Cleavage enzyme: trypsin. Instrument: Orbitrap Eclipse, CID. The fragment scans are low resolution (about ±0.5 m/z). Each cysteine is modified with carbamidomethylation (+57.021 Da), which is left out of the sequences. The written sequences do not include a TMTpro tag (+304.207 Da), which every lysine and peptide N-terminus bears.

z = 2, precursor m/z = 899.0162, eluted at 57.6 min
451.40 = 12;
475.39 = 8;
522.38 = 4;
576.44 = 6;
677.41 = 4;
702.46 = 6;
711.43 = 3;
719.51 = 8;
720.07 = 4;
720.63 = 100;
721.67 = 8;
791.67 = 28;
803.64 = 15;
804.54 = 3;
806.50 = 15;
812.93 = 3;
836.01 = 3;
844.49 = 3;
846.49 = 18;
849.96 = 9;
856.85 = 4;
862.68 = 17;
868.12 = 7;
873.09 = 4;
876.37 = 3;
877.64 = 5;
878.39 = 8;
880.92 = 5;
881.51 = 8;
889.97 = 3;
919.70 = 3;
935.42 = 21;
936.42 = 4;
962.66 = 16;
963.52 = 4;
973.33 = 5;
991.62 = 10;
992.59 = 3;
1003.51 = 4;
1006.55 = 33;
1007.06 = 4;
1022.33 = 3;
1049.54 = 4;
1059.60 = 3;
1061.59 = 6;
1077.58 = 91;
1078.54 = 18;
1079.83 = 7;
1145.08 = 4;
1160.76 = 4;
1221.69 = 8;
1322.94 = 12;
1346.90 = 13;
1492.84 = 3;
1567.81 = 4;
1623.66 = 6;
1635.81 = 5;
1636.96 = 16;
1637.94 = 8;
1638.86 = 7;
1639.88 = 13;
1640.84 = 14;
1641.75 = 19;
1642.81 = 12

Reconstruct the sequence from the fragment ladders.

The 2+ precursor ion, m/z 899.0162, has neutral mass 1796.018 Da.

Reading the y ions from the C-terminus, with water plus a proton (19.018) as the start:
y1 451.40: +432.38 = K(+304.21)
y2 522.38: +70.98 = A
y4 720.63: +198.25 = a gap that could be P + T, or V + V
y5 791.67: +71.04 = A
y6 862.68: +71.01 = A
y7 991.62: +128.94 = E
y9 1221.69: +230.07 = a gap that could be D + D, or E + T, or M + V
y10 1322.94: +101.25 = T
What is left from the last y ion to MH+: 474.09 = a gap that could be A + V, or G + L/I, after taking off the terminal +304.21

Beginning at a proton (1.007), read the b ions from the N-terminus:
b2 475.39: +474.38 = a gap that could be A + V, or G + L/I, after taking off the terminal +304.21
b3 576.44: +101.05 = T
b4 677.41: +100.97 = T
b5 806.50: +129.09 = E
b6 935.42: +128.92 = E
b7 1006.55: +71.13 = A
b8 1077.58: +71.03 = A
b(n) 1346.90: +269.32 = a gap that could be L/I + R
What remains between the final b ion and the whole peptide (MH+, less water)? 432.11 = K(+304.21)

So far the sequence reads [gap 474.38]TTEEAA[gap 198.25]AK, with masses in place of the unread parts.

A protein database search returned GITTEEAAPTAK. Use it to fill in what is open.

[TMTpro]-GI accounts for the 474.38 gap (calc. 474.313).
PT accounts for the 198.25 gap (calc. 198.100).
Calculated mass 1796.018 Da; observed 1796.018 Da.

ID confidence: 99%
Ions assigned:
* 451.40 = y1
* 475.39 = b2
* 522.38 = y2
* 576.44 = b3
* 677.41 = b4
* 702.46 = y4-H2O
* 720.63 = y4
* 721.67 = y4 13C
* 791.67 = y5
* 806.50 = b5
* 844.49 = y6-H2O
* 862.68 = y6
* 935.42 = b6
* 936.42 = b6 13C
* 991.62 = y7
* 992.59 = y7 13C
* 1006.55 = b7
* 1059.60 = b8-H2O
* 1077.58 = b8
* 1078.54 = b8 13C
* 1221.69 = y9
* 1322.94 = y10
* 1346.90 = b11